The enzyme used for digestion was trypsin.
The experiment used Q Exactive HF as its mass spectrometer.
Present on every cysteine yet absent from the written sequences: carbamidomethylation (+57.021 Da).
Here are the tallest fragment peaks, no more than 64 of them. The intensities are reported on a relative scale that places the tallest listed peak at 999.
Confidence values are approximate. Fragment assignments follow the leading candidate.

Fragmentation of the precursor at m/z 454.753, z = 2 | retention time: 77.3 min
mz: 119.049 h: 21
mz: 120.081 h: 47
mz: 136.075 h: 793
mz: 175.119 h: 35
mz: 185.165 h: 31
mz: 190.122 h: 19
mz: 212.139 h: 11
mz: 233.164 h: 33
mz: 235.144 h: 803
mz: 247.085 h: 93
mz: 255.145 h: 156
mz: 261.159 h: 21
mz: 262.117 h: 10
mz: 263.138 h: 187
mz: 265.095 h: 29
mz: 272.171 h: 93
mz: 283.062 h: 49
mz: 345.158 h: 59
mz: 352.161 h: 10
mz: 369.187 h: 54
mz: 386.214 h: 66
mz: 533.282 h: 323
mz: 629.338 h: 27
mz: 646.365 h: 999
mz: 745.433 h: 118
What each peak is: y1 (175.119); y2 (272.171); y3 (386.214); y4 (533.282); y5 (646.365); y6 (745.433); b2 (263.138); y2-NH3 (255.145); y3-NH3 (369.187); y5-NH3 (629.338); a2 (235.144); internal-LF-CO (233.164); internal-LF (261.159); internal-FN (262.117); immonium F (120.081); immonium Y (136.075)
Call: YVLFNPR
Estimated probability: 99%
Calculated monoisotopic mass: 907.4916 Da
Intensity explained: 92%
Protein: Collagen alpha-6(VI) chain (COL6A6, A0A2B4SLF6)
Position in protein: 159-165
Residues whose order the peaks leave open: none